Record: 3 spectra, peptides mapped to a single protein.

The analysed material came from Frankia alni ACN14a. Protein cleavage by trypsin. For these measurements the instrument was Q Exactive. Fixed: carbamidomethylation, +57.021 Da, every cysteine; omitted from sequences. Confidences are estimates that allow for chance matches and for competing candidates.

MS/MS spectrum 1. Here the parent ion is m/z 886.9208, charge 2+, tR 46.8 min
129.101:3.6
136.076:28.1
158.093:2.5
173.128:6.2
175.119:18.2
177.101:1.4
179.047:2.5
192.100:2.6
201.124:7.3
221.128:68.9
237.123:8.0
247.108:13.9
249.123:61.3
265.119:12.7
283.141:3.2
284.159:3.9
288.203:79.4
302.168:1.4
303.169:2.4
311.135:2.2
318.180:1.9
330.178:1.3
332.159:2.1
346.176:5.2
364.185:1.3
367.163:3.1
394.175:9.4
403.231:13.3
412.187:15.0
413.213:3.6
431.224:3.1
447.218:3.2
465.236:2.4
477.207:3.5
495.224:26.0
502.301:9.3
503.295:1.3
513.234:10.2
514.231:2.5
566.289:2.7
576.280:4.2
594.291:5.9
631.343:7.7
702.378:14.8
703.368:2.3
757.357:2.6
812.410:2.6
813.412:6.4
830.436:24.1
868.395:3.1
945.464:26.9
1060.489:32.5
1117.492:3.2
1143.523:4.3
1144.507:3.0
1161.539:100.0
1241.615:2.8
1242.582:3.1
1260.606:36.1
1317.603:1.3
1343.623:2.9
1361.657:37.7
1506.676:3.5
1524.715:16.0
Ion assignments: 175.12 y1, 288.20 y2, 403.23 y3, 502.30 y4, 631.34 y5, 702.38 y6, 830.44 y7, 945.46 y8, 1060.49 y9, 1161.54 y10, 1260.61 y11, 1361.66 y12, 1524.72 y13, 249.12 b2, 412.19 b3, 513.23 b4, 158.09 y1-NH3, 813.41 y7-NH3, 1143.52 y10-H2O, 1144.51 y10-NH3, 394.18 b3-H2O, 495.22 b4-H2O, 594.29 b5-H2O, 221.13 a2, 173.13 int TV-CO, 201.12 int TV, 237.12 int YT-CO, 247.11 int YT-H2O, 265.12 int YT, 284.16 int TVT-H2O, 302.17 int TVT, 346.18 int YTV-H2O, 364.19 int YTV, 465.24 int YTVT, 136.08 imm(Y)
Peptide call: TFYTVTDDQAEVDIR (99%)

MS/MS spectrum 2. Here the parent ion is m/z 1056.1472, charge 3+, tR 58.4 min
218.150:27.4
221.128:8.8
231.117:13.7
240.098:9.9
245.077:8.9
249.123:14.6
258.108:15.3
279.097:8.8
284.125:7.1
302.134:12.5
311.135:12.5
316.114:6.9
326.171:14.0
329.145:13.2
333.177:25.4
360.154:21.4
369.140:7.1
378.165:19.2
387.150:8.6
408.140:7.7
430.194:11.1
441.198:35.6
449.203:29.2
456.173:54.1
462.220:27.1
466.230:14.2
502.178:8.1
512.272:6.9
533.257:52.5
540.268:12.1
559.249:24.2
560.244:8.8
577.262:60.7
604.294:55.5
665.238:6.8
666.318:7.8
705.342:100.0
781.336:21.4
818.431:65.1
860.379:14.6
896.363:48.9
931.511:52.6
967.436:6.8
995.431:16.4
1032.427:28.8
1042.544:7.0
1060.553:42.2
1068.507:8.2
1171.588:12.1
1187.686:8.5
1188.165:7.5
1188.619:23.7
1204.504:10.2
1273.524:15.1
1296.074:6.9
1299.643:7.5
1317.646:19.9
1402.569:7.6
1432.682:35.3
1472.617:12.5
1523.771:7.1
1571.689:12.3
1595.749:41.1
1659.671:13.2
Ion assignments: 218.15 y2, 333.18 y3, 462.22 y4, 533.26 y5, 604.29 y6, 705.34 y7, 818.43 y8, 931.51 y9, 1060.55 y10, 1188.62 y11, 1317.65 y12, 1432.68 y13, 1595.75 y14, 249.12 b2, 378.17 b3, 449.20 b4, 577.26 b5, 860.38 b8, 1032.43 b10, 1472.62 b14, 1571.69 b15, 1042.54 y10-H2O, 1171.59 y11-NH3, 1299.64 y12-H2O, 360.15 b3-H2O, 559.25 b5-H2O, 221.13 a2, 240.10 int EQ-H2O, 245.08 int DE, 258.11 int EQ, 279.10 int YD, 284.13 int PDA, 302.13 int TEA, 311.14 int EAQ-H2O, 316.11 int AED, 326.17 int DPL, 329.15 int EAQ, 369.14 int EQE-H2O, 387.15 int EQE, 408.14 int YDE, 430.19 int TEAQ, 441.20 int DPLD, 456.17 int PDAGD, 502.18 int DEQE, 540.27 int PLDDV
Peptide call: FTEAQPDAGDPLDDVYDEQELLTAAEDAK (99%)

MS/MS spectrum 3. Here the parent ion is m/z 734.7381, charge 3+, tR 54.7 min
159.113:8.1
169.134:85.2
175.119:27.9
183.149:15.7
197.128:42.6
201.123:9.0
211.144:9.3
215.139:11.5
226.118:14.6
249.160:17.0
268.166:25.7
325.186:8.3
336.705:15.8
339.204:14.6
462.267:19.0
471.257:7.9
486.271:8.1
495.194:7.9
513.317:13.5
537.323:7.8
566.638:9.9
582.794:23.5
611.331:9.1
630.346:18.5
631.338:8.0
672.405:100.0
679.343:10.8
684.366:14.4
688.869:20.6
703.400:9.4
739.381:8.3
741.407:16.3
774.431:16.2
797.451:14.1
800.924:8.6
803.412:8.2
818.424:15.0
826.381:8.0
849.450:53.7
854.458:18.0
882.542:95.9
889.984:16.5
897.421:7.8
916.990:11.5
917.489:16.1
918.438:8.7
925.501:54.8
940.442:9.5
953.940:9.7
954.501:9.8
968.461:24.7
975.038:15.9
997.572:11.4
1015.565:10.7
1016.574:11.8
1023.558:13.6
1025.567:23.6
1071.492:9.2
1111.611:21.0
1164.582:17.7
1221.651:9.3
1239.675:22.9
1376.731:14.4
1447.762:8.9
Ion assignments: 175.12 y1, 462.27 y4, 672.41 y6, 336.71 y6(2+), 882.54 y8, 997.57 y9, 1111.61 y10, 1239.68 y11, 1376.73 y12, 688.87 y12(2+), 1447.76 y13, 854.46 y15(2+), 889.98 y16(2+), 925.50 y17(2+), 975.04 y18(2+), 1023.56 y19(2+), 1221.65 y11-H2O, 611.33 y11-H2O(2+), 916.99 y17-NH3(2+), 169.13 int VP-CO, 183.15 int PL-CO, 197.13 int VP, 201.12 int IS, 211.14 int PL, 268.17 int PVA, 339.20 int PVAA, 486.27 int PVAAF, 495.19 int HQND, 917.49 y17-NH3(2+) M+1
Peptide call: GVPVAAFLAHQNDPLPISVTR (99%)

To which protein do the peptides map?
Uncharacterized protein (FRAAL5893, Q0RDF1).

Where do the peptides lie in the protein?
FTEAQPDAGDPLDDVYDEQELLTAAEDAK (220-248), GVPVAAFLAHQNDPLPISVTR (426-446), TFYTVTDDQAEVDIR (447-461).

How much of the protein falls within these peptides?
Coverage = 65/551 residues = 12%.